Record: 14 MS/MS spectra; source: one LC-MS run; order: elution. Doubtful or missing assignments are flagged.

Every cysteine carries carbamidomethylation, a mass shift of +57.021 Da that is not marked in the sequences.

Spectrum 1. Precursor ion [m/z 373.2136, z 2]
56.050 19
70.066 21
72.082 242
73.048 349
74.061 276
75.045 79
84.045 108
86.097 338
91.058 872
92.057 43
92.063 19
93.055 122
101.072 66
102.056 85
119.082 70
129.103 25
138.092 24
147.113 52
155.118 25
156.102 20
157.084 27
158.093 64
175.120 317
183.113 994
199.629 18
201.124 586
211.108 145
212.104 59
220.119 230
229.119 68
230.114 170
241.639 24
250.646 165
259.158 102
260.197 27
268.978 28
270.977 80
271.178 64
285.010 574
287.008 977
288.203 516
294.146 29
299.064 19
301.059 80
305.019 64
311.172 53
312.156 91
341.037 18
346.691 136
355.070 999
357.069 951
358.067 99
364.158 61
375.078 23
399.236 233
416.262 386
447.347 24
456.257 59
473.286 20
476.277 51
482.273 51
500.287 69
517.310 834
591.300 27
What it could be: no confident match

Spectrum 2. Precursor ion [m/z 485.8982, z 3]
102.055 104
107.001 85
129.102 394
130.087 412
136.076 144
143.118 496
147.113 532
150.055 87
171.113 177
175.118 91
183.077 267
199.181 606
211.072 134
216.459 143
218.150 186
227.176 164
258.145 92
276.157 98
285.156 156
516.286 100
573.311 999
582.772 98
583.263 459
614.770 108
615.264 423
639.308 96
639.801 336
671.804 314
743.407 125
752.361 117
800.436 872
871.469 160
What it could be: not identified

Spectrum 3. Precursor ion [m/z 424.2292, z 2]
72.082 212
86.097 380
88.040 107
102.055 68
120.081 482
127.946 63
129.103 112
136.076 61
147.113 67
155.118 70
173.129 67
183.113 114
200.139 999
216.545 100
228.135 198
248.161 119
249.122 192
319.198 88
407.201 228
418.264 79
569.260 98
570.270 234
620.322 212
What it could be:
1) NLSDVATK (prob. 90%)
Calculated monoisotopic mass: 846.4447 Da
Explained peaks:
72.082: Imm-V
86.097: Imm-L/I
88.040: Imm-D
129.103: y1-H2O+
147.113: y1+
200.139: a2+
228.135: b2+
248.161: y2+
319.198: y3+
418.264: y4+
620.322: y6+

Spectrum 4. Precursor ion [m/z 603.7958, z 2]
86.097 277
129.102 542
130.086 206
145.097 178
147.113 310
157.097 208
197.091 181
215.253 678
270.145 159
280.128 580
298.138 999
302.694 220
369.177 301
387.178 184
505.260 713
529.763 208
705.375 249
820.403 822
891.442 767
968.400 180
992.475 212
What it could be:
1) (ac)-ATTADTVTQEK (prob. 99%)
Calculated monoisotopic mass: 1205.5776 Da
Explained peaks:
129.102: y1-H2O+
130.086: y1-NH3+
147.113: y1+
197.091: b2-H2O+
298.138: b3-H2O+
369.177: b4-H2O+
505.260: y4+
705.375: y6+
820.403: y7+
891.442: y8+

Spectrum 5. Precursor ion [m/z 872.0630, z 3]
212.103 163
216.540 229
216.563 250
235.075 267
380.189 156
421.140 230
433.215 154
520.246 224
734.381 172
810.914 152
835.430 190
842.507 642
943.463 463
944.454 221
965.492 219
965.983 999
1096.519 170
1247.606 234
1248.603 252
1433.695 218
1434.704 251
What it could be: none found

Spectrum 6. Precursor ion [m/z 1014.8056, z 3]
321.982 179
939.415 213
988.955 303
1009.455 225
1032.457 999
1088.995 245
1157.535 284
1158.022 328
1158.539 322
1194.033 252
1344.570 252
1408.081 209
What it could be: no reliable match

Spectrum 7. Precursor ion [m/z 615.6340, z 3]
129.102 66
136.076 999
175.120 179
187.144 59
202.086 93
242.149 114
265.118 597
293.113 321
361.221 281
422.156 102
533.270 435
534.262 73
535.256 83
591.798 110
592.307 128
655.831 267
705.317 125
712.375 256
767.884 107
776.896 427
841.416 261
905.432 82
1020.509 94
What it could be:
1) YEELQVSAGRHGDDLR (prob. 90%)
Calculated monoisotopic mass: 1843.8813 Da
Explained peaks:
136.076: Imm-Y
175.120: y1+
242.149: internal LQ
265.118: a2+
293.113: b2+
422.156: b3+
591.798: y11++
655.831: y12++
712.375: y13++
767.884: y14-H2O++
776.896: y14++
841.416: y15++

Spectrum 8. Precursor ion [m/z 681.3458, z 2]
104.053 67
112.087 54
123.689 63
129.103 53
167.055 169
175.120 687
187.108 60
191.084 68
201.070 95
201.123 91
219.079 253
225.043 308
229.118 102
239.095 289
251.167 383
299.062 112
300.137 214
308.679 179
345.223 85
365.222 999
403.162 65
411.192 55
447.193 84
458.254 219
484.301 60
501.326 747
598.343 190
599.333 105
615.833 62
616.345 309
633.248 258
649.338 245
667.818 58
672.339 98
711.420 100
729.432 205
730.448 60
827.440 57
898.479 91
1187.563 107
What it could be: not identified

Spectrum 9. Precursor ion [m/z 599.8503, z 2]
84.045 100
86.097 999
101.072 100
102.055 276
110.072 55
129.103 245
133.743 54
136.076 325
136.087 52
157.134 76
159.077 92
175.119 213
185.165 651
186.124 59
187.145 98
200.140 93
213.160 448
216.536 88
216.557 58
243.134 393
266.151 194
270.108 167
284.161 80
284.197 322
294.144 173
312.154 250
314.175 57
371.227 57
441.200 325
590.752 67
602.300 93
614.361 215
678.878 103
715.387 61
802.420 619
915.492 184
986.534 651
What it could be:
1) VIALSIQNANR (prob. 95%)
Calculated monoisotopic mass: 1197.6830 Da
Explained peaks:
84.045: Imm-Q-NH3
86.097: Imm-L/I
101.072: Imm-Q
175.119: y1+
185.165: a2+
213.160: b2+
284.197: b3+
602.300: y5+
715.387: y6+
802.420: y7+
915.492: y8+
986.534: y9+

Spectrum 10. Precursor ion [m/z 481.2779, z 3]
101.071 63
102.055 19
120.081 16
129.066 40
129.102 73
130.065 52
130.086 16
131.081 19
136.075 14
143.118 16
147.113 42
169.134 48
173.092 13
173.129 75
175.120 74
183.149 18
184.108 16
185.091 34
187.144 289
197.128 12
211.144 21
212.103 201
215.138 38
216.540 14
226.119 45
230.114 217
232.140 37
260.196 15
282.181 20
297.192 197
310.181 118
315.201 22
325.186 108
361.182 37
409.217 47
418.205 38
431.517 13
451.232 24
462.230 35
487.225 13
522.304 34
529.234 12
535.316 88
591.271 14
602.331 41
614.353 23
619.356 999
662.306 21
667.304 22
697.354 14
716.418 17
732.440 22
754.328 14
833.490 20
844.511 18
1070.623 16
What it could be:
1) TLSAPQKDIDILK (prob. 85%)
2) anything else (prob. 15%)
Calculated monoisotopic mass: 1440.8188 Da
Explained peaks:
101.071: Imm-Q
129.102: y1-H2O+
130.086: y1-NH3+
147.113: y1+
187.144: y3++
197.128: b2-H2O+
215.138: b2+
260.196: y2+
535.316: y9++
614.353: y11++
716.418: y6+
844.511: y7+

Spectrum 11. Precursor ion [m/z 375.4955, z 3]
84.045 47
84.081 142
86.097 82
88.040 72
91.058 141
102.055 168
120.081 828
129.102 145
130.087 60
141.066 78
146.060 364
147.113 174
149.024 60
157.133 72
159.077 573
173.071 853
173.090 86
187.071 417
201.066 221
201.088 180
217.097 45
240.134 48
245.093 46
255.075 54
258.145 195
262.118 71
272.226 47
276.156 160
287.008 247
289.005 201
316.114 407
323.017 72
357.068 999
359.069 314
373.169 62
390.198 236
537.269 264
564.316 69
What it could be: no peptide assigned

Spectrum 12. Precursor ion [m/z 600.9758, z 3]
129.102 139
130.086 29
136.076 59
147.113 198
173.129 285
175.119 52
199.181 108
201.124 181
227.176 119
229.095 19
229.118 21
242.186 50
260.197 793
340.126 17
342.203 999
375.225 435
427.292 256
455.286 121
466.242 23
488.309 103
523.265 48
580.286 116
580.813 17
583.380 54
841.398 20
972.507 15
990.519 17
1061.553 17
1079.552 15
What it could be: none found

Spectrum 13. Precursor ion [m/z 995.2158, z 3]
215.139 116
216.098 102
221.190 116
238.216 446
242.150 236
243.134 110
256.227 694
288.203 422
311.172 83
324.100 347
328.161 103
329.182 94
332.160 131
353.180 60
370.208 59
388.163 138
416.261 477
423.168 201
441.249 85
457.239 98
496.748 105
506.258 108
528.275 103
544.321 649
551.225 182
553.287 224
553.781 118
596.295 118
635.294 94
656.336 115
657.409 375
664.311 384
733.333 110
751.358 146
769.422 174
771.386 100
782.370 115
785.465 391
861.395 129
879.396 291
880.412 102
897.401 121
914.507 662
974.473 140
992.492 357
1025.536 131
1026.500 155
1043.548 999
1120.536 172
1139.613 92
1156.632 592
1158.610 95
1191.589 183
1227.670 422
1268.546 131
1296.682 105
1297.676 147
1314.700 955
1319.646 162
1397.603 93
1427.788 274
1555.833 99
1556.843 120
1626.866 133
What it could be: none found

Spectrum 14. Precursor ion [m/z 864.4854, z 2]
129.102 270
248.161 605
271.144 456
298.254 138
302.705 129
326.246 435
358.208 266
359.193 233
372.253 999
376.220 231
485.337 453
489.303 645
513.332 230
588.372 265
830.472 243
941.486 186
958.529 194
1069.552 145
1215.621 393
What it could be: no confident match

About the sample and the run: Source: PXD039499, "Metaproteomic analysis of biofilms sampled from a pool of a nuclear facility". Recorded for this sample: organism: biofilm bacterial community (Sphingomonas, Caulobacter, Acidovorax); material: biofilm scraped from pool wall; setting: storage pool for radioactive materials in a nuclear facility. Proteins were subjected to digestion with trypsin. Analysis was carried out on Q Exactive HF.